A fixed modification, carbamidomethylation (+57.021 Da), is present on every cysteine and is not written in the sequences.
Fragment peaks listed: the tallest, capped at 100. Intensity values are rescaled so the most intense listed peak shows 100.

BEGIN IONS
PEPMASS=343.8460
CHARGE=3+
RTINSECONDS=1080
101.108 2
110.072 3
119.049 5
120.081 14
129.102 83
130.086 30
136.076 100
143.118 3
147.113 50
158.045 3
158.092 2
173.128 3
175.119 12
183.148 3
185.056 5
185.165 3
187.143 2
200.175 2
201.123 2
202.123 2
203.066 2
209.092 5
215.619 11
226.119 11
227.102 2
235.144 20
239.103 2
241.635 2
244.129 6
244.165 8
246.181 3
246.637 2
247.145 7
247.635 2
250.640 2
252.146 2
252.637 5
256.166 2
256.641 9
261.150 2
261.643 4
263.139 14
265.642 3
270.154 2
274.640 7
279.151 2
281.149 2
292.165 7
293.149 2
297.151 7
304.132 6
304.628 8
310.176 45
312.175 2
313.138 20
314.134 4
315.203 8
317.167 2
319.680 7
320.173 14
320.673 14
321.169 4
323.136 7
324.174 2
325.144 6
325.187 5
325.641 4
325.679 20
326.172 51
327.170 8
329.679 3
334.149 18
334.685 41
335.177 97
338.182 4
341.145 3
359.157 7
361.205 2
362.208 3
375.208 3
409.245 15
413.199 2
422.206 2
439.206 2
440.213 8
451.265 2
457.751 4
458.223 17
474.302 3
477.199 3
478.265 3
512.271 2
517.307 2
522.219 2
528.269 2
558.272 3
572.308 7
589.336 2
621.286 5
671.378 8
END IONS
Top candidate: DDKVYVYK - confident, 98%
Monoisotopic mass: 1028.5179 Da | Error: -1.6 ppm | Bonds covered: 6 of 7 | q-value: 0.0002 | Species: Salmo salar | Observed mass: 1028.516 Da
Fragment ions:
* 136.076 = immonium Y
* 129.102 = y1-H2O
* 147.113 = y1
* 310.176 = y2
* 130.086 = y1-NH3
* 458.223 = b4
* 409.245 = y3
* 671.378 = y5
* 440.213 = b4-H2O
* 572.308 = y4
* 292.165 = y2-H2O
* 359.157 = b3
* 621.286 = b5
* 457.751 = y7²⁺
* 341.145 = b3-H2O
* 362.208 = internal VYV
* 293.149 = y2-NH3
* 203.066 = a2
* 101.108 = immonium K

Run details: In terms of species, the sample is from Salmo salar. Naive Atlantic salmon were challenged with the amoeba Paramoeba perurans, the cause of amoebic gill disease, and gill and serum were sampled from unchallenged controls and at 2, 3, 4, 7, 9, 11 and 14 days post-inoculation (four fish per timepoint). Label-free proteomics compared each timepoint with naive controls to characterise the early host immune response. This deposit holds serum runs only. The sample: material: blood serum. Proteolysis: trypsin. Mass spectrometer: Q Exactive. Fragmentation method: HCD.